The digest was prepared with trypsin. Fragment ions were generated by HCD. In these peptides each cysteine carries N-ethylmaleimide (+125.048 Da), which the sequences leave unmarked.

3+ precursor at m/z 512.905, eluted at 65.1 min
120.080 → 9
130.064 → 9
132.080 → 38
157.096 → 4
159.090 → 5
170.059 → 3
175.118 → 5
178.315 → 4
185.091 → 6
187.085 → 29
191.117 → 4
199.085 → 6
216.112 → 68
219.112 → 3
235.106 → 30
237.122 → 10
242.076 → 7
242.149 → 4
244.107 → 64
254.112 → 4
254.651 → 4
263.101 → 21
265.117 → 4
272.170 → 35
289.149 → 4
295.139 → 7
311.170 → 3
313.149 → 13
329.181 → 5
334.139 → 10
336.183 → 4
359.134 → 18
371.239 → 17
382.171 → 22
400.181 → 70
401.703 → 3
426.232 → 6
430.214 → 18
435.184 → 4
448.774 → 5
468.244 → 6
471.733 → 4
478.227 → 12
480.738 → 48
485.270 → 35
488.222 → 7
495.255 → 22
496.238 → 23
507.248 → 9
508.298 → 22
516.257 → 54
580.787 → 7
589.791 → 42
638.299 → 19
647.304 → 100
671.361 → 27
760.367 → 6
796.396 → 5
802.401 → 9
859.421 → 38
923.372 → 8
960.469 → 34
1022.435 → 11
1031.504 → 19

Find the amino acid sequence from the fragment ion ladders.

Precursor (3+) at m/z 512.905: neutral mass 1535.693 Da.

y series (read from the C-terminus; start 19.018, water plus a proton):
y1 175.118: +156.100 = R
y2 272.170: +97.052 = P
y3 371.239: +99.069 = V
y4 508.298: +137.059 = H
y5 671.361: +163.063 = Y
y6 802.401: +131.040 = M
y7 859.421: +57.020 = G
y8 960.469: +101.048 = T
y9 1031.504: +71.035 = A
Delta mass, final y ion to intact peptide (MH+): 505.20 = residues left unassigned

Here is the b series, read from the N-terminus and starting from a proton (1.007):
b2 244.107: +243.100 = a gap that fits D + Q, or E + N, or G + W (order open)
b3 359.134: +115.027 = D

From b 359.134, y 1031.504 and the neutral mass: 147.07 = F

Result: [243.100 Da]DFATGMYHVPR, incomplete where a mass is shown.

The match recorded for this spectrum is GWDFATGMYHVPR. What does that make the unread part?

GW weighs 243.101, for the gap of 243.100.
Its calculated mass is 1535.698 Da, and the precursor gives 1535.693.

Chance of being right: 99%
Peak assignments:
* 175.118 = y1
* 272.170 = y2
* 371.239 = y3
* 508.298 = y4
* 254.651 = y4++
* 671.361 = y5
* 336.183 = y5++
* 802.401 = y6
* 401.703 = y6++
* 859.421 = y7
* 430.214 = y7++
* 960.469 = y8
* 480.738 = y8++
* 1031.504 = y9
* 516.257 = y9++
* 589.791 = y10++
* 647.304 = y11++
* 244.107 = b2
* 359.134 = b3
* 471.733 = y8-H2O++
* 507.248 = y9-H2O++
* 580.787 = y10-H2O++
* 638.299 = y11-H2O++
* 216.112 = a2
* 191.117 = int FA-CO
* 219.112 = int FA
* 235.106 = int DF-CO
* 263.101 = int DF
* 334.139 = int DFA
* 435.184 = int DFAT
* 120.080 = immonium F
* 159.090 = immonium W